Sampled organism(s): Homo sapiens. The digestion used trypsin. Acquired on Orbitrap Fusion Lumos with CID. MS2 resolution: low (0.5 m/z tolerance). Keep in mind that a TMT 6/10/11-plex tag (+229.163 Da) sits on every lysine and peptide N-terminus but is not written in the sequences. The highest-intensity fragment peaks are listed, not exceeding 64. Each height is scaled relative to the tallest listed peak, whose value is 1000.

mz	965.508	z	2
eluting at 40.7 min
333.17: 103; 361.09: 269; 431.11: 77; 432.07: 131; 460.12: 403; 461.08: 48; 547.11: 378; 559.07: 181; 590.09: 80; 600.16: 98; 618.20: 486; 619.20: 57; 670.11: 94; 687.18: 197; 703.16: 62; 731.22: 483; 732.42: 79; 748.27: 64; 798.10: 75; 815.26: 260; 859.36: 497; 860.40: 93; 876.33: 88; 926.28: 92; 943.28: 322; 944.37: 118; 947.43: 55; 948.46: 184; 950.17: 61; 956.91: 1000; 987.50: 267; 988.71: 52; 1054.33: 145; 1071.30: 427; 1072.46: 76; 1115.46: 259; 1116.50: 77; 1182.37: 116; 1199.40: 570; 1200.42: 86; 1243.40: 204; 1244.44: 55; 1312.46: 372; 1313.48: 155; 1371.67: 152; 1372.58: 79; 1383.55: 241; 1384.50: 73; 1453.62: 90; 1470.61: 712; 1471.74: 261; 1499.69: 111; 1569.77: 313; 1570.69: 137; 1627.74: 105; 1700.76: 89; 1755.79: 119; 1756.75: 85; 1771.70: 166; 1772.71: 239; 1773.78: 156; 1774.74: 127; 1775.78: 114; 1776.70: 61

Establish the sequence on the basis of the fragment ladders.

Precursor m/z 965.508 at 2+ works out to 1929.001 Da neutral mass.

Beginning at water plus a proton (19.018), read the y ions from the C-terminus:
y(n) 431.11: +412.09 = a gap that this step does not resolve
y(n) 559.07: +127.96 = Q
y(n) 687.18: +128.11 = Q
y(n) 815.26: +128.08 = Q
y(n) 943.28: +128.02 = Q
y(n) 1071.30: +128.02 = Q
y(n) 1199.40: +128.10 = Q
y(n) 1312.46: +113.06 = L/I
y(n) 1383.55: +71.09 = A
y(n) 1470.61: +87.06 = S
y(n) 1569.77: +99.16 = V
Step from the last y ion to MH+: 360.24 = M with the terminal +229.16

Stepping through the b ions from the N-terminus, beginning from a proton (1.007):
b1 361.09: +360.08 = M with the terminal +229.16
b2 460.12: +99.03 = V
b3 547.11: +86.99 = S
b4 618.20: +71.09 = A
b5 731.22: +113.02 = L/I
b6 859.36: +128.14 = Q
b7 987.50: +128.14 = Q
b8 1115.46: +127.96 = Q
b9 1243.40: +127.94 = Q
b10 1371.67: +128.27 = Q
b11 1499.69: +128.02 = Q
b12 1627.74: +128.05 = Q
b13 1755.79: +128.05 = Q
End of the b ladder to MH+ - H2O: 156.21 = R

The matching sequence is MVSALQQQQQQQQR, which has a calculated mass of 1929.005 Da. The steps do not tell L from I, so the letters chosen there are not shown by the ladders.

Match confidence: firm
Explained peaks: 431.11 [y3] | 559.07 [y4] | 687.18 [y5] | 815.26 [y6] | 943.28 [y7] | 1071.30 [y8] | 1199.40 [y9] | 1312.46 [y10] | 1383.55 [y11] | 1470.61 [y12] | 1569.77 [y13] | 361.09 [b1] | 460.12 [b2] | 547.11 [b3] | 618.20 [b4] | 731.22 [b5] | 859.36 [b6] | 987.50 [b7] | 1115.46 [b8] | 1243.40 [b9] | 1371.67 [b10] | 1499.69 [b11] | 1627.74 [b12] | 1755.79 [b13] | 670.11 [y5-NH3] | 798.10 [y6-NH3] | 926.28 [y7-NH3] | 1054.33 [y8-NH3] | 1182.37 [y9-NH3] | 1453.62 [y12-NH3] | 600.16 [b4-H2O] | 333.17 [a1] | 432.07 [a2] | 703.16 [a5] | 461.08 [b2 isotope] | 619.20 [b4 isotope] | 732.42 [b5 isotope] | 860.40 [b6 isotope] | 944.37 [y7 isotope] | 1072.46 [y8 isotope] | 1116.50 [b8 isotope] | 1200.42 [y9 isotope] | 1244.44 [b9 isotope] | 1313.48 [y10 isotope] | 1372.58 [b10 isotope] | 1384.50 [y11 isotope] | 1471.74 [y12 isotope] | 1570.69 [y13 isotope] | 1756.75 [b13 isotope]